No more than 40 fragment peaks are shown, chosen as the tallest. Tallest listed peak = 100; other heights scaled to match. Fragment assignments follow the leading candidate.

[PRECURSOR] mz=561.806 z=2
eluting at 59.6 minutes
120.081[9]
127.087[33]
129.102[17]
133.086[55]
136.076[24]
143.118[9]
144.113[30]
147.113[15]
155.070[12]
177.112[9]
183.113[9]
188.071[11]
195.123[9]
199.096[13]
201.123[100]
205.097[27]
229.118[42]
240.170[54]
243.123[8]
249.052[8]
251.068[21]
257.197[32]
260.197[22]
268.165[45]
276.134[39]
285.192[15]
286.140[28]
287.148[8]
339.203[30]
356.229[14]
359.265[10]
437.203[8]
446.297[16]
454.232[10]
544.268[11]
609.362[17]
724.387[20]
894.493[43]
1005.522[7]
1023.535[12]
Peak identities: a2+ = 201.123; y8+ = 894.493; b2+ = 229.118; b3+ = 286.140; Y immonium = 136.076; y2+ = 260.197; y6+ = 724.387; y1-H2O+ = 129.102; y5+ = 609.362; y4+ = 446.297; y1+ = 147.113; y9+ = 1023.535; y3+ = 359.265; y9-H2O+ = 1005.522
Suggested sequence: VEGLDYSVLK - 0.99
Modified residues: none
Calculated monoisotopic mass: 1121.5968 Da
Share of listed intensity explained: 41%
Neutral mass: 1121.597 Da
Residues the ladder does not order: none

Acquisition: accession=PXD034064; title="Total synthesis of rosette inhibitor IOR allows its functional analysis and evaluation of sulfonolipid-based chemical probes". The study examines the function and protein binding partners of the bacterial sulfonolipid IOR-1A, an inhibitor of rosette formation in the choanoflagellate Salpingoeca rosetta. Synthetic photoaffinity IOR probes were applied to live cells or lysates of S. rosetta and of the bacteria Algoriphagus machipongonensis and Echinicola pacifica. After UV crosslinking, probe-bound proteins were enriched and identified by chemical proteomics. The sample was digested using trypsin.